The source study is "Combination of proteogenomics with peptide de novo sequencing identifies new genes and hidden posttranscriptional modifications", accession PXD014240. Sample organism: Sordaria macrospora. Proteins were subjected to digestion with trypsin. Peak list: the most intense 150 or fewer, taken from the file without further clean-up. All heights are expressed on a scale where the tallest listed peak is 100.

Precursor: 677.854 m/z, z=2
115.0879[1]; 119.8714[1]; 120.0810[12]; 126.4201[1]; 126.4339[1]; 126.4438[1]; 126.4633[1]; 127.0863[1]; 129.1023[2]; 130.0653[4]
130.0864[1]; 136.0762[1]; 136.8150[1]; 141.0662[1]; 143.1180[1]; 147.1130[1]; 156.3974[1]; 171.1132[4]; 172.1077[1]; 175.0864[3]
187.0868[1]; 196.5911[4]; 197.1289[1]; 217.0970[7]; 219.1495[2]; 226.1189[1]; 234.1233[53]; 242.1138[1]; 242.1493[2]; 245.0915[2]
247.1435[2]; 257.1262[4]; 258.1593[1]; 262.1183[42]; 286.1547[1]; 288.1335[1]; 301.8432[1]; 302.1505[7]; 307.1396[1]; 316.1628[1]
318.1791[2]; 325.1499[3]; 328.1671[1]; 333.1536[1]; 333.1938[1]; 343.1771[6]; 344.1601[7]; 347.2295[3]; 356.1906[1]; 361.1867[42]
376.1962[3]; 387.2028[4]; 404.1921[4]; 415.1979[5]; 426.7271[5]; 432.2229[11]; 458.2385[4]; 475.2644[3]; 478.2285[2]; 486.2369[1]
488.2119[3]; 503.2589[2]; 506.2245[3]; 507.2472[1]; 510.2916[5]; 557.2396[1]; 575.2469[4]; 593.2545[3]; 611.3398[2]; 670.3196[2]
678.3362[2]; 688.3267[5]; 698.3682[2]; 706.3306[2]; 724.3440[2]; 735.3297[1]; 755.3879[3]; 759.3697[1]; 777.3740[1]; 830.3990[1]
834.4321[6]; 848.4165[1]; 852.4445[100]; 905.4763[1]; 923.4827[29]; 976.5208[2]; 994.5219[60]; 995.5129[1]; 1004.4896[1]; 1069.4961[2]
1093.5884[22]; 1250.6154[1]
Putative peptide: NFVAAPGSTYSIK (confidence 99%)
PTMs: none; Chemical formula: C62H95N15O19; Matched intensity: 82%; Bonds covered: 10 of 12; Protein match: Yeast cell wall synthesis Kre9/Knh1-like N-terminal domain-containing protein (SMACR_01108, A0A8S8ZQT2); Residues: 81-93; Taxon: Sordaria macrospora
Assigned peaks: y8 (852.4445), y10 (994.5219), a2 (234.1233), b3 (361.1867), b2 (262.1183), y9 (923.4827), y11 (1093.5884), imm. F (120.0810), b4 (432.2229), b3-NH3 (344.1601), y8-H2O (834.4321), b3-H2O (343.1771), y8(2+) (426.7271), y4 (510.2916), b4-NH3 (415.1979), int VA (171.1132), y7 (755.3879), y3 (347.2295), int PGSTYS (593.2545), a5 (475.2644), int PGSTY (506.2245), int VAA (242.1493), y5 (611.3398), y1-H2O (129.1023), y6 (698.3682), int FV-CO (219.1495), b5 (503.2589), int FVA (318.1791), int FV (247.1435), b2-NH3 (245.0915), y1 (147.1130), b5-NH3 (486.2369), int PGS (242.1138), y9-H2O (905.4763), int VA-CO (143.1180), a3 (333.1938), y1-NH3 (130.0864), imm. Y (136.0762), int APG (226.1189)